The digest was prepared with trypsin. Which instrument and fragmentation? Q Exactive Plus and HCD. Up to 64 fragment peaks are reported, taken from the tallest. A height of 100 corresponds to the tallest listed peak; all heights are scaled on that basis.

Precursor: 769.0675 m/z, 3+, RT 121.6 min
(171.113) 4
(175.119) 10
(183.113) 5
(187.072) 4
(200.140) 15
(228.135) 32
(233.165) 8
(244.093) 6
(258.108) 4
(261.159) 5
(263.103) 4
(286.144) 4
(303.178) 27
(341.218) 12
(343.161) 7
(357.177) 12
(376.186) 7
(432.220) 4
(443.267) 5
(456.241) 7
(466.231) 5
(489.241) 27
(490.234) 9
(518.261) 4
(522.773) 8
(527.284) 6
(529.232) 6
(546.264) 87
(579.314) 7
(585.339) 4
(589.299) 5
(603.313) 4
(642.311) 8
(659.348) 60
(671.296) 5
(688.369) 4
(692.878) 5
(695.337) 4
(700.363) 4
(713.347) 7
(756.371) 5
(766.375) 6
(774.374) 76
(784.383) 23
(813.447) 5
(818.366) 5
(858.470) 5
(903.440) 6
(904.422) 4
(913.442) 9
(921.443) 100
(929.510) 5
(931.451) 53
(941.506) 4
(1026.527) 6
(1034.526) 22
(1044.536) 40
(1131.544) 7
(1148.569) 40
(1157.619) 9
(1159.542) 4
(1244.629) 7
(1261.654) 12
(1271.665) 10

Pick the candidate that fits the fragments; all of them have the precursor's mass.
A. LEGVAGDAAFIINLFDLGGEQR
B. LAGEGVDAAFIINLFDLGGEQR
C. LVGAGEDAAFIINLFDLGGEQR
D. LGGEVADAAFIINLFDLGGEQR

It's D: LGGEVADAAFIINLFDLGGEQR. The number of matched b and y ions is 19 for A, 19 for B, 20 for C and 23 for D.

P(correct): 99%
Assigned peaks: {"171.113": "b(2)", "175.119": "y(1)", "187.072": "internal GE", "200.140": "a(3)", "228.135": "b(3)", "233.165": "internal FI-CO", "244.093": "internal GGE", "258.108": "internal EQ", "261.159": "internal FI", "263.103": "internal FD", "303.178": "y(2)", "341.218": "internal IIN", "343.161": "internal GGEV", "357.177": "b(4)", "376.186": "internal LFD", "432.220": "y(3)", "456.241": "b(5)", "489.241": "y(4)", "527.284": "b(6)", "529.232": "y(5)-NH3", "546.264": "y(5)", "642.311": "b(7)", "659.348": "y(6)", "695.337": "b(8)-H2O", "713.347": "b(8)", "756.371": "y(7)-H2O", "766.375": "b(9)-H2O", "774.374": "y(7)", "784.383": "b(9)", "903.440": "y(8)-H2O", "904.422": "y(8)-NH3", "913.442": "b(10)-H2O", "921.443": "y(8)", "931.451": "b(10)", "1026.527": "b(11)-H2O", "1034.526": "y(9)", "1044.536": "b(11)", "1131.544": "y(10)-NH3", "1148.569": "y(10)", "1157.619": "b(12)", "1244.629": "y(11)-NH3", "1261.654": "y(11)", "1271.665": "b(13)"}